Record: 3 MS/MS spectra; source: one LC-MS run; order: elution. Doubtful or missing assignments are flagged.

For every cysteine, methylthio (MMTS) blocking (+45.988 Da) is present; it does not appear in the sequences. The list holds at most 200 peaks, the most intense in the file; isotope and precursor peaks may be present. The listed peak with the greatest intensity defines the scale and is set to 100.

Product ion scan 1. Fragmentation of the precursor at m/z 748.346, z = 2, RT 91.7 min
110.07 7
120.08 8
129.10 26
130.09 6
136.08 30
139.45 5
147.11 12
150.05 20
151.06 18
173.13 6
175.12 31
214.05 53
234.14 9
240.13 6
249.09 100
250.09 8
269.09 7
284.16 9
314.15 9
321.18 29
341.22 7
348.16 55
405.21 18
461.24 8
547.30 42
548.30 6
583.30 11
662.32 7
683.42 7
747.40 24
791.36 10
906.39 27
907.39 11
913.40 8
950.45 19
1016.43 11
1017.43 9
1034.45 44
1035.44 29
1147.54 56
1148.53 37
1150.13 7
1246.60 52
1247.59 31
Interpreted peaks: 175.12 y1, 547.30 y4, 662.32 y5, 791.36 y6, 906.39 y7, 1034.45 y8, 1147.54 y9, 1246.60 y10, 249.09 b2, 348.16 b3, 461.24 b4, 1016.43 y8-H2O, 284.16 b3-CH4SO, 341.22 int. VIQ, 250.09 b2 13C, 548.30 y4 13C, 907.39 y7 13C, 1017.43 y8-H2O 13C, 1148.53 y9 13C, 1247.59 y10 13C
Match: TM(+15.99)VIQDEDWSVR selected as M+1 - very high

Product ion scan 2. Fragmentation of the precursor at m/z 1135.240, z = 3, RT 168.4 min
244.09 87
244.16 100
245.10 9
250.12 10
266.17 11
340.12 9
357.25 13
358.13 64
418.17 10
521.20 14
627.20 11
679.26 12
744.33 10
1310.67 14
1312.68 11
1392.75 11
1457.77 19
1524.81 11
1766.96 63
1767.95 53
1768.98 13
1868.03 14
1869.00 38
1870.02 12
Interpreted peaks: 244.16 y2, 357.25 y3, 1310.67 y11, 1457.77 y12, 1766.96 y15, 1868.03 y16, 244.09 b2, 358.13 b3, 521.20 b4, 679.26 b6, 340.12 b3-H2O, 245.10 b2 13C, 1767.95 y15 13C
Match: NENYGTITSANEQITPVIFHNLIMDMVLPK selected as M+1 - high

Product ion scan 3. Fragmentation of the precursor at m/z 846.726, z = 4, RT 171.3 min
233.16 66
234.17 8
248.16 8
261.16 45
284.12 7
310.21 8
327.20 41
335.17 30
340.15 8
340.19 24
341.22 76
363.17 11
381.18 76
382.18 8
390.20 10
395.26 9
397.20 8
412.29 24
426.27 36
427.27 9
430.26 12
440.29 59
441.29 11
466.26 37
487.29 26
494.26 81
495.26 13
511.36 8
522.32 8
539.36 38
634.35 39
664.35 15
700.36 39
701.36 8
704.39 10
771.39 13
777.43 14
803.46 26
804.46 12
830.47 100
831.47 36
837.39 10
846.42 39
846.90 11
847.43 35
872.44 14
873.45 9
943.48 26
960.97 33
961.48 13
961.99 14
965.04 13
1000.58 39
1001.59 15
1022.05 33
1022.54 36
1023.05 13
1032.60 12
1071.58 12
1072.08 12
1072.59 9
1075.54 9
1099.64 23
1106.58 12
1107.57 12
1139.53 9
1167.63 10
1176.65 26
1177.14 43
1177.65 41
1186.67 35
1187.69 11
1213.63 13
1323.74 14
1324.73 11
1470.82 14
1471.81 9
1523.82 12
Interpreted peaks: 430.26 y4, 487.29 y5, 634.35 y6, 830.47 y8, 1000.58 y10, 1099.64 y11, 1186.67 y12, 1323.74 y13, 1470.82 y14, 1022.05 y20++, 1071.58 y21++, 1176.65 y23++, 341.22 b3, 440.29 b4, 539.36 b5, 1032.60 b10, 522.32 b5-NH3, 412.29 a4, 511.36 a5, 284.12 int. GPE, 310.21 int. PLV, 327.20 int. NLV, 340.19 int. PEL, 381.18 int. PGPE, 426.27 int. NLVV, 494.26 int. PGPEL, 382.18 int. PGPE 13C, 427.27 int. NLVV 13C, 441.29 b4 13C, 495.26 int. PGPEL 13C, 831.47 y8 13C, 1001.59 y10 13C, 1072.08 y21++ 13C, 1072.59 y21++ 13C2, 1177.14 y23++ 13C, 1177.65 y23++ 13C2, 1471.81 y14 13C
Match: INLVVPGPELPLVN(+0.98)GITSVFHSVGIPVFGPSVK - moderate

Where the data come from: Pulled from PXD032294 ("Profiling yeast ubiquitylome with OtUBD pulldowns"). The sample was taken from Saccharomyces cerevisiae. Recorded for this sample: material: whole cell lysate, affinity pulldown eluate; medium: YPD; time: mid-exponential phase. Digestion: trypsin. Mass spectrometer: Q Exactive.